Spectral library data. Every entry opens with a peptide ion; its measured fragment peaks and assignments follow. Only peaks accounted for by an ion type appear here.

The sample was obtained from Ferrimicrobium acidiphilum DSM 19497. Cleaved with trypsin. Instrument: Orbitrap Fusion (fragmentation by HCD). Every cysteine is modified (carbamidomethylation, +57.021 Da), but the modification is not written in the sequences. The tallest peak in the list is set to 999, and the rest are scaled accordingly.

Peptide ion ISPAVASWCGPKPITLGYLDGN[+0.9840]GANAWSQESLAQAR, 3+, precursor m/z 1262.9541
169.097=84[int PA] 175.119=89[y1] 246.157=175[y2] 268.167=155[int PAV]
339.204=101[int PAVA] 369.214=125[b4] 374.215=193[y3] 426.237=140[int PAVAS]
445.254=304[y4] 468.283=162[b5] 539.322=159[b6] 558.337=108[y5]
645.370=286[y6] 774.413=244[y7] 812.430=86[b8] 830.892=161[y16++]
902.471=261[y8] 949.997=81[b18++] 972.468=152[b9] 989.504=999[y9]
1175.583=707[y10] 1246.619=345[y11] 1257.285=140[p-NH3+++] 1298.140=87[b26-NH3++]
1306.643=96[b26++] 1360.662=468[y12] 1399.689=97[b27++] 1408.206=111[y27++]
1408.706=308[y27++ M+1] 1431.700=182[y13] 1432.703=188[y13 M+1] 1464.767=83[b14]
1465.760=114[b14 M+1] 1488.722=660[y14] 1572.741=85[y29-NH3++] 1603.747=129[y15]
1616.276=98[y30-NH3++] 1624.772=148[y30++] 1625.274=474[y30++ M+1] 1660.292=150[y31++]
1775.791=310[y17] 1888.872=93[y18]
Estimated confidence: very strong

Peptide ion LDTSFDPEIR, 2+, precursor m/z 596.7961
120.081=283[immonium F] 201.124=299[a2] 229.118=246[b2] 514.298=999[y4]
629.337=391[y5] 776.391=320[y6] 863.427=383[y7] 964.492=330[y8]
Estimated confidence: very strong

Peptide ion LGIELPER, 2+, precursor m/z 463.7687
143.118=93[a2] 171.112=149[b2] 175.119=98[y1] 215.139=68[int IE-CO]
243.134=157[int IE] 256.202=15[a3] 284.197=86[b3] 300.155=65[int GIE]
304.162=12[y2] 356.217=20[int IEL] 378.717=71[y6++] 384.189=66[y3-NH3]
385.245=34[a4] 395.229=22[b4-H2O] 401.215=496[y3] 413.239=97[b4]
454.764=18[p-H2O++] 455.252=75[p-NH3++] 497.273=14[y4-NH3] 514.299=583[y4]
625.331=81[y5-H2O] 643.342=999[y5] 756.425=237[y6] 795.438=22[y7-H2O]
813.447=925[y7]
Estimated confidence: very strong

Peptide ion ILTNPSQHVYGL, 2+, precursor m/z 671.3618
136.076=154[immonium Y] 188.103=59[int TN-CO] 189.123=107[y2] 199.180=654[a2]
215.139=49[int LT] 216.097=161[int TN] 221.092=55[int YG] 227.176=481[b2]
237.135=76[int HV] 310.210=79[b3-H2O] 328.223=79[b3] 352.187=123[y3]
424.253=50[b4-H2O] 437.235=68[b8-H2O++] 446.238=60[b8++] 450.212=145[int PSQH]
450.734=261[y8++] 486.769=57[b9-H2O++] 549.279=417[y10-H2O++] 558.278=38[y10++]
588.313=201[y5] 662.354=49[p-H2O++] 662.844=42[p-NH3++] 712.344=235[int PSQHVY]
716.374=49[y6] 803.398=60[y7] 882.438=78[y8-H2O] 891.468=61[b8]
900.460=999[y8] 990.534=109[b9] 1014.500=297[y9] 1097.543=61[y10-H2O]
1098.513=43[y10-NH3] 1115.552=493[y10] 1228.632=129[y11]
Estimated confidence: very strong